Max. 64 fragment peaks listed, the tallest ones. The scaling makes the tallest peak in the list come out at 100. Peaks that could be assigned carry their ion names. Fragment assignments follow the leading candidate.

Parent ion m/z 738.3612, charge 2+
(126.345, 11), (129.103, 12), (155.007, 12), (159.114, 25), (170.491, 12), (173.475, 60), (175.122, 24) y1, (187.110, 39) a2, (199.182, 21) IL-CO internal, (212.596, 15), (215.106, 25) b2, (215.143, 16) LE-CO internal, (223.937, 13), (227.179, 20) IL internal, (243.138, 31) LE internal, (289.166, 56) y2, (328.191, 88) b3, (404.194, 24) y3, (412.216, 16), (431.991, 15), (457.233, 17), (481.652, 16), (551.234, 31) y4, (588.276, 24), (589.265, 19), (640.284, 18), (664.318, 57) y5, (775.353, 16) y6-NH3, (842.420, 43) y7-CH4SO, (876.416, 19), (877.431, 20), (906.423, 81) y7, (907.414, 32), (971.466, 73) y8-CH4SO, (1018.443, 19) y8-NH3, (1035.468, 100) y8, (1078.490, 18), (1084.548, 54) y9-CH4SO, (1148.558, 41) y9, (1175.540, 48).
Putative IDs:
  VDILENQLM[Oxidation]DNR: firm, 99%
PTMs: oxidation on M9
Molecular formula: C60H102N18O23S
Error: -0.5 ppm
Precursor neutral mass: 1474.708 Da

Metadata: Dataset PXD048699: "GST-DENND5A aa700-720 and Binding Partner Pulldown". The biological material was derived from Rattus norvegicus. Affinity pull-down from embryonic rat brain lysate using a GST-fusion of a DENND5A fragment (amino acids 700-720) to identify its binding partners, such as MUPP1 and PALS1. The digesting enzyme was trypsin. The experiment used Orbitrap Fusion as its mass spectrometer.